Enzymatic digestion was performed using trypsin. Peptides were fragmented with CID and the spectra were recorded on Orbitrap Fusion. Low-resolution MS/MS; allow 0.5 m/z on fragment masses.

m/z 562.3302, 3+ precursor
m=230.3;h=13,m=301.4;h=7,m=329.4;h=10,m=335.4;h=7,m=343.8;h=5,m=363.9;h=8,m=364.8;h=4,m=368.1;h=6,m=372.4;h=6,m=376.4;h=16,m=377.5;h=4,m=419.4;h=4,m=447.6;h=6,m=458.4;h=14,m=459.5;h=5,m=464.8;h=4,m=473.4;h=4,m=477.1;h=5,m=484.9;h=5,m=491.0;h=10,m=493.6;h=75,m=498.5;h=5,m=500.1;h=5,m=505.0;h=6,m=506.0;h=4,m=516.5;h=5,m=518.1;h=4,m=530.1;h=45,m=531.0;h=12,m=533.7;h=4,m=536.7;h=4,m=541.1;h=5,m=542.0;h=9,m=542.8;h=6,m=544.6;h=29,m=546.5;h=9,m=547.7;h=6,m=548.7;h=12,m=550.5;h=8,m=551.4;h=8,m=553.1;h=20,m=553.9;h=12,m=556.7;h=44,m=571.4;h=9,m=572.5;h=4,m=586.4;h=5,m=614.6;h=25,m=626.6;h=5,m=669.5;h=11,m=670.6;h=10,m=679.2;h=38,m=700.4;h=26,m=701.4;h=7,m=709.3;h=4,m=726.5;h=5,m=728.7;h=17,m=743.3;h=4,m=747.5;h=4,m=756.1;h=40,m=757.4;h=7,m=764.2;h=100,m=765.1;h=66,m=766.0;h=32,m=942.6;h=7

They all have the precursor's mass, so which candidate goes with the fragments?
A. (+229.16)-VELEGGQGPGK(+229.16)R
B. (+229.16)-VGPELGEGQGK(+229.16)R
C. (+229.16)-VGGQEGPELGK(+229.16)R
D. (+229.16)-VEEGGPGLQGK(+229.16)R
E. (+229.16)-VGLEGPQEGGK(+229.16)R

Option A.

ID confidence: 99%
Fragment annotation: 301.4 = a1, 329.4 = b1 or y8^3, 458.4 = b2, 459.5 = b2 iso1, 464.8 = y7^2, 493.6 = y8^2, 548.7 = b9^2 or y9-H2O^2, 556.7 = p-H2O^3, 571.4 = b3, 614.6 = y10^2, 669.5 = y4-NH3, 679.2 = y11^2, 700.4 = b4, 701.4 = b4 iso1, 756.1 = b11^2, 757.4 = b5, 942.6 = b7